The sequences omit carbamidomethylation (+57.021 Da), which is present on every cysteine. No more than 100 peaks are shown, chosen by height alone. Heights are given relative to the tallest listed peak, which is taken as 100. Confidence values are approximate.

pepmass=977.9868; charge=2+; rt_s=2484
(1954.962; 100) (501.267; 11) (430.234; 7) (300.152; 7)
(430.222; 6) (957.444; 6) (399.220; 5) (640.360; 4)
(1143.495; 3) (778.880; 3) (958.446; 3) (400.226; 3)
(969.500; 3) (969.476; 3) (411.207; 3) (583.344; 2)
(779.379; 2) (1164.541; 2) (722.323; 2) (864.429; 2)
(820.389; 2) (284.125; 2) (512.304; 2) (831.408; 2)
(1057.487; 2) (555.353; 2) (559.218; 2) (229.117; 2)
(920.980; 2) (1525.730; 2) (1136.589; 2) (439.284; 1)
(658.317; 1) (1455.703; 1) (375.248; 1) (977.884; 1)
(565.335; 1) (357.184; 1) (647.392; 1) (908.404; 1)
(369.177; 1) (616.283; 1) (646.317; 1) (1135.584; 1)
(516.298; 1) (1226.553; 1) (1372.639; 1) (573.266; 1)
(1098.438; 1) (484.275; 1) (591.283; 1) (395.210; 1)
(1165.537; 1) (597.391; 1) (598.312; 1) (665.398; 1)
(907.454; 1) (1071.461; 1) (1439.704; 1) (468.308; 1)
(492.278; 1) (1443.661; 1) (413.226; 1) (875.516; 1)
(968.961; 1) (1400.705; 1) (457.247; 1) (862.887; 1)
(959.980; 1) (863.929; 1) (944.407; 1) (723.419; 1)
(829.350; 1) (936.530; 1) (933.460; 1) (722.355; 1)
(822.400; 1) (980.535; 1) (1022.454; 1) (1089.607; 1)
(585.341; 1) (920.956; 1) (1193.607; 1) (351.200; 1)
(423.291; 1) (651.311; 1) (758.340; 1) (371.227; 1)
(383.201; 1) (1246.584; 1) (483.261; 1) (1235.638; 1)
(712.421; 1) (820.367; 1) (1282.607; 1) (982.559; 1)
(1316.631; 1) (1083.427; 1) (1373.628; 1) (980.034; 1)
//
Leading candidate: DLAVLAGATWHGFDAPGEK
Match probability: 99%
Mods: none
Formula: C89H131N23O27
Error: +0.3 ppm
Intensity explained: 71%
Bonds covered: 12 of 18
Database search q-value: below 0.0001
Protein match: Capsular polysaccharide biosynthesis protein (CCNA_00668, A0A0H3C7I7)
Taxon: Caulobacter vibrioides
Order not fixed by the main ion series: D1-L2, A8-T9, G12-F13, P16-K19
Peak assignments: 1954.962 precursor, 501.267 y5, 430.234 y4, 300.152 b3, 957.444 y9, 399.220 b4, 640.360 b7, 1143.495 y10, 778.880 y15++, 958.446 y9 isotope, 969.476 precursor-NH3++, 583.344 b6, 779.379 y15++ isotope, 722.323 y14++, 820.389 y8, 284.125 DAP internal, 512.304 b5, 831.408 b17-H2O++, 229.117 b2, 1525.730 b15, 1136.589 b11 isotope, 658.317 y12++, 565.335 b6-H2O, 616.283 y6, 1135.584 b11, 1226.553 y11-H2O, 1372.639 y13, 1443.661 y14, 968.961 precursor-H2O++, 863.929 y17++, 980.535 b10-H2O, 371.227 a4, 483.261 y5-H2O

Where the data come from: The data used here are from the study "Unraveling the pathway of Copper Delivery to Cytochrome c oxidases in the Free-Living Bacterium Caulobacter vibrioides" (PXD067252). The sample material stems from Caulobacter vibrioides NA1000. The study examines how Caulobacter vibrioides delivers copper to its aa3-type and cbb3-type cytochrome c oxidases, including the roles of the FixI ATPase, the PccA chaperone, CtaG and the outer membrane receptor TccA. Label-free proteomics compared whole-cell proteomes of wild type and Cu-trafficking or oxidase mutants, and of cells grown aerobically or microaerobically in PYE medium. The sample was digested using trypsin. Measured on timsTOF Pro.